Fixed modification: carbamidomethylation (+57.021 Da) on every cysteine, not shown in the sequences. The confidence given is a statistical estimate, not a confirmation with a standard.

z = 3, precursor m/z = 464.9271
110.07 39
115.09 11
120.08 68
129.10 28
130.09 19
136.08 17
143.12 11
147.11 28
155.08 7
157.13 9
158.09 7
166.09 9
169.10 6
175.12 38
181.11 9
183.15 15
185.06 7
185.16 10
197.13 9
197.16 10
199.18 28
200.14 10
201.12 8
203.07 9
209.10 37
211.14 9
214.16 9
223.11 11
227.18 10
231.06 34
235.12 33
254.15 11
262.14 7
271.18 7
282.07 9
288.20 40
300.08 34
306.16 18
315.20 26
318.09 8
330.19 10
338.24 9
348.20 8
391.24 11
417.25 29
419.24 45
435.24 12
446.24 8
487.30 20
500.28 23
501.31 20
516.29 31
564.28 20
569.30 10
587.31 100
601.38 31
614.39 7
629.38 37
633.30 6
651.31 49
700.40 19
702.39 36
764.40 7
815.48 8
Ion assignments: 175.12 y1 +R, 288.20 y2 +L, 417.25 y3 +E, 564.28 y4 +M(ox), 651.31 y5 +S, 764.40 y6 +L, 211.14 b2 +LP, 348.20 b3 +H, 419.24 b4 +A, 516.29 b5 +P, 629.38 b6 +L, 158.09 y1-NH3, 271.18 y2-NH3, 500.28 y4-CH4SO, 587.31 y5-CH4SO, 633.30 y5-H2O, 700.40 y6-CH4SO, 330.19 b3-H2O, 183.15 a2, 391.24 a4, 601.38 a6, 306.16 internal-PHA, 110.07 imm. H
ID: LPHAPLLSM(ox)ELR - 99%
Modified residues: oxidation on M9; Mass error: -0.0 ppm; Share of listed intensity explained: 47%; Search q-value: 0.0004; Residues whose order the peaks leave open: L1-P2

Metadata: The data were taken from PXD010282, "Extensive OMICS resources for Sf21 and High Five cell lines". Species listed for the study: Spodoptera frugiperda and Trichoplusia ni. Digestion: trypsin. Multiply charged fragments may be listed at their singly charged m/z, since the data were charge-deconvoluted.